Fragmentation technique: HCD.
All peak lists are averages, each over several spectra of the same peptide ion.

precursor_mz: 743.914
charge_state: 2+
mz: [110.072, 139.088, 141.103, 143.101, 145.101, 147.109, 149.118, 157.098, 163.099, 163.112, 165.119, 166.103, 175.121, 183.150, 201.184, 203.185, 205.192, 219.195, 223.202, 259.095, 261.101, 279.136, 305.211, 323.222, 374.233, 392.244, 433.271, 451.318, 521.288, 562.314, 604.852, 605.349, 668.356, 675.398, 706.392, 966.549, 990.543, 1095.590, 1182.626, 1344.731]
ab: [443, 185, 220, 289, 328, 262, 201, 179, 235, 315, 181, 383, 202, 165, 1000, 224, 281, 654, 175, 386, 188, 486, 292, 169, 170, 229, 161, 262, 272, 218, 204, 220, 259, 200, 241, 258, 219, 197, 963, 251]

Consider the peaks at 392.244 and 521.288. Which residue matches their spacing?
The gap equals 129.044 and corresponds to glutamate (E), which has a residue mass of 129.043.

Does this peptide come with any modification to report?
Yes. To be listed: an iTRAQ 8-plex tag on the N-terminus.

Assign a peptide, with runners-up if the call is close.
  [iTRAQ8plex]-SEFITVARPY, almost certain

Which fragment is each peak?
y2 at 279.136; y5 at 605.349; y6 at 706.392; y8 at 966.549; y9 at 1095.590; b1 at 392.244; b2 at 521.288; b3 at 668.356; b8²⁺ at 604.852; tag ion at 305.211

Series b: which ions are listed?
b1, b2, b3 and b8.

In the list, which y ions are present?
y2, y5, y6, y8 and y9.

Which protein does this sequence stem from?
ATP synthase subunit delta (atpH, P0ABA4), residues 2 to 11.

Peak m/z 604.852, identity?
Ion: b8²⁺. m/z: 604.852. Corresponds to the first 8 residues (SEFITVAR), charge 2+.